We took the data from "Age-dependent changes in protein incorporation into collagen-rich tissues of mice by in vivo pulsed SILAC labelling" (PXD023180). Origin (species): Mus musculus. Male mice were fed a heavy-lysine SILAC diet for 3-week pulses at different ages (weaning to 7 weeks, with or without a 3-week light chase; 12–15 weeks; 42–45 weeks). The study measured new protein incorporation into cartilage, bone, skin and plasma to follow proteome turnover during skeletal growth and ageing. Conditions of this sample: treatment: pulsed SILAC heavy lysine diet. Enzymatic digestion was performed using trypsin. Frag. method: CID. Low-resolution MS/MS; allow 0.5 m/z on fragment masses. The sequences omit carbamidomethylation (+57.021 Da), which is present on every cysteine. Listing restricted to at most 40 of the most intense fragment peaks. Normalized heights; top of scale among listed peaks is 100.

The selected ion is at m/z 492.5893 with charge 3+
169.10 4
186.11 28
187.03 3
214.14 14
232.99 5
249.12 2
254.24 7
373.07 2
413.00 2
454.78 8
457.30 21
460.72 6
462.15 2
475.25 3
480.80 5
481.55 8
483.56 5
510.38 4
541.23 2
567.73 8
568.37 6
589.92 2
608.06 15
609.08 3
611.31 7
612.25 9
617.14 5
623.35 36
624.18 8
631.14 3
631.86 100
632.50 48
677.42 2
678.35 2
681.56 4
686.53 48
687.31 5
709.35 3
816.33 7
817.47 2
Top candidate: NVQDNLEDFK(+6.02)NK(+6.02) (60%)
Observed mass: 1474.746 Da
Marked peaks: a2 (186.11), b2 (214.14), y2-H2O (249.12), y11³⁺ (454.78), b4 (457.30), y8²⁺ (510.38), y9²⁺ (567.73), y10²⁺ (631.86), y11²⁺ (681.56)